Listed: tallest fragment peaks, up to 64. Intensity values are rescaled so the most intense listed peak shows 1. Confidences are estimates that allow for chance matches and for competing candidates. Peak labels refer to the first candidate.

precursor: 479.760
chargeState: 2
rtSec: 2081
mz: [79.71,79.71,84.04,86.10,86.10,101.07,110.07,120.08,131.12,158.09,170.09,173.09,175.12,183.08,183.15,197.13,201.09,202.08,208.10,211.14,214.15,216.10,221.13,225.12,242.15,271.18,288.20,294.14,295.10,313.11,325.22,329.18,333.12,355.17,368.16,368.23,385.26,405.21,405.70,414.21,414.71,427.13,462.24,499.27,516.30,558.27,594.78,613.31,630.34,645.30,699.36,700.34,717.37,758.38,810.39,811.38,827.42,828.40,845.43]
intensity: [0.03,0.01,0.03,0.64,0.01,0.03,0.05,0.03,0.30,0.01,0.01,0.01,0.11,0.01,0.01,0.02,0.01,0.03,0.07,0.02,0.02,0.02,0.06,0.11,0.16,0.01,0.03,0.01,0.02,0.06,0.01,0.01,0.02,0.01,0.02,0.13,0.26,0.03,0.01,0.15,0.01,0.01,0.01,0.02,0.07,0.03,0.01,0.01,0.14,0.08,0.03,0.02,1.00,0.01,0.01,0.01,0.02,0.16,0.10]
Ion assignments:
175.12	y1 +R
288.20	y2 +L
385.26	y3 +P
516.30	y4 +M
630.34	y5 +N
717.37	y6 +S
845.43	y7 +Q
242.15	b2 +LQ
329.18	b3 +S
158.09	y1-17
271.18	y2-17
368.23	y3-17
499.27	y4-17
613.31	y5-17
699.36	y6-18
700.34	y6-17
827.42	y7-18
828.40	y7-17
414.21	y7-18^2
414.71	y7-17^2
225.12	b2-17
214.15	a2
183.15	internal-PL-28
202.08	internal-SN
211.14	internal-PL
216.10	internal-QS
333.12	internal-SNM
84.04	imm(Q-17)
86.10	imm(L/I)
101.07	imm(Q)
ID: LQSNMPLR
Probability correct: 0.99
Other possibilities: none in contention
Calculated mass: 957.5066 Da
Intensity explained: 77%
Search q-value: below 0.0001
Protein match: Mevalonate kinase (At5g27450, P46086)
Location: 224-231
Organism: Arabidopsis thaliana
Residues the ladder does not order: none

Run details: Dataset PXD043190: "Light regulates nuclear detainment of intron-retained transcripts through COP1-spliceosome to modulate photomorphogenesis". Source organism: Arabidopsis thaliana. Sample details: genotype: DCS1 overexpression (YFP tag); treatment: immunoprecipitation bait DCS1 (YFP tag). The digestion used trypsin. The instrument was Orbitrap Fusion, and the fragmentation method was HCD.